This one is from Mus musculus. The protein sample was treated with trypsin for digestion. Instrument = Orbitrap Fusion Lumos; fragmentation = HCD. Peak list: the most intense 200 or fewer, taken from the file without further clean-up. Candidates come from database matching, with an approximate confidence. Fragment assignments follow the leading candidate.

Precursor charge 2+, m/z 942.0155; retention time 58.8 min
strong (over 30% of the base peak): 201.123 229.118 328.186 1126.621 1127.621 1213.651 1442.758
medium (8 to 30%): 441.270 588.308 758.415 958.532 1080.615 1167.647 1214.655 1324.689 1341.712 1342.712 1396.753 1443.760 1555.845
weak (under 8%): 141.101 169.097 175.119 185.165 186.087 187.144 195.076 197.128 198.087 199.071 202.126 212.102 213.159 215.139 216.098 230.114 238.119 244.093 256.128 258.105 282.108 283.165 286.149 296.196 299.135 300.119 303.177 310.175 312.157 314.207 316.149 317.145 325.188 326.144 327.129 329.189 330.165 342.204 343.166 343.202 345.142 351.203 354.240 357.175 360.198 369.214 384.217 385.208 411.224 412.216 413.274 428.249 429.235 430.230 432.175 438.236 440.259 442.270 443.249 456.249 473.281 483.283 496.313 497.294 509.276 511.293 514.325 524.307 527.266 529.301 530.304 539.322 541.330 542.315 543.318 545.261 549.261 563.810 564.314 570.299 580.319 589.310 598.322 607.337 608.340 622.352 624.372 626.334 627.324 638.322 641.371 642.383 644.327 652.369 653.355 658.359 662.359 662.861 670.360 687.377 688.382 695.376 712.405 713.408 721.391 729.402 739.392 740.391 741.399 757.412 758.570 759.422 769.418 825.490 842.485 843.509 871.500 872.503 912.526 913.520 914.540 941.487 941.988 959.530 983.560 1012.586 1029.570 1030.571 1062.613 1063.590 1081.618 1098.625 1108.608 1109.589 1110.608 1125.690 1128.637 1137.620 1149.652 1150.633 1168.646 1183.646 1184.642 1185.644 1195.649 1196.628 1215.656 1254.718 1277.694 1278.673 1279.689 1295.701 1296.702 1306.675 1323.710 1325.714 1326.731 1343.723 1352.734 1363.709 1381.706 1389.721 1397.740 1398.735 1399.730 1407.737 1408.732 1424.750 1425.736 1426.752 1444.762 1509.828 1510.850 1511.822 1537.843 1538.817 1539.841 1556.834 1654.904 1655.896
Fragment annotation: 1126.621 -> y11, 1213.651 -> y12, 328.186 -> b3, 229.118 -> b2, 1127.621 -> y11 iso1, 1442.758 -> y14, 201.123 -> a2, 1341.712 -> y13, 1214.655 -> y12 iso1, 1443.760 -> y14 iso1, 758.415 -> y7, 1342.712 -> y13 iso1, 1555.845 -> y15, 588.308 -> y5, 958.532 -> y9, 441.270 -> b4, 1324.689 -> y13-NH3, 871.500 -> y8, 1029.570 -> y10, 687.377 -> y6, 213.159 -> int IV, 230.114 -> int TQ, 542.315 -> b5, 360.198 -> y3, 296.196 -> int VLT-H2O, 317.145 -> int TQS, 329.189 -> b3 iso1, 185.165 -> int IV-CO, 175.119 -> y1, 215.139 -> int LT, 524.307 -> b5-H2O, 1323.710 -> y13-H2O, 314.207 -> int VLT, 1109.589 -> y11-NH3, 759.422 -> y7 iso1, 430.230 -> int LTQS, 216.098 -> int QS, 757.412 -> b7, 959.530 -> y9 iso1, 473.281 -> y4, 1424.750 -> y14-H2O, 739.392 -> b7-H2O, 1195.649 -> y12-H2O, 442.270 -> b4 iso1, 539.322 -> int PASLAV, 563.810 -> y11^2, 1030.571 -> y10 iso1, 872.503 -> y8 iso1, 1196.628 -> y12-NH3, 256.128 -> int SPA, 1538.817 -> y15-NH3, 1215.656 -> y12 iso2, 1537.843 -> y15-H2O, 514.325 -> a5, 652.369 -> b6-H2O, 570.299 -> y5-H2O, 197.128 -> int LT-H2O, 238.119 -> int SPA-H2O, 543.318 -> b5 iso1, 299.135 -> int TQS-H2O, 589.310 -> y5 iso1, 198.087 -> int QS-H2O, 653.355 -> b6-NH3, 564.314 -> y11^2 iso1, 303.177 -> y2, 202.126 -> a2 iso1, 1654.904 -> y16, 598.322 -> y12-H2O^2, 212.102 -> int TQ-H2O, 1444.762 -> y14 iso2, 413.274 -> a4, 187.144 -> int LT-CO, 662.359 -> y13-H2O^2, 1343.723 -> y13 iso2, 369.214 -> int PASL, 310.175 -> b3-H2O, 688.382 -> y6 iso1, 740.391 -> b7-H2O iso1, 286.149 -> y2-NH3, 169.097 -> int PA, 662.861 -> y13-H2O^2 iso1, 186.087 -> int GQ, 385.208 -> int VS(+27.99)LG, 1655.896 -> y16 iso1, 769.418 -> y15-H2O^2, 141.101 -> int PA-CO
Match: DIVLTQSPASLAVS(+27.99)LGQR
Conf.: fairly high
PTMs: formylation on S14; Formula: C81H139N23O28; Calculated monoisotopic mass: 1882.0160 Da; Mass error: +0.2 ppm; Explained intensity: 75%; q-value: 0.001; Residues the ladder does not order: D1-I2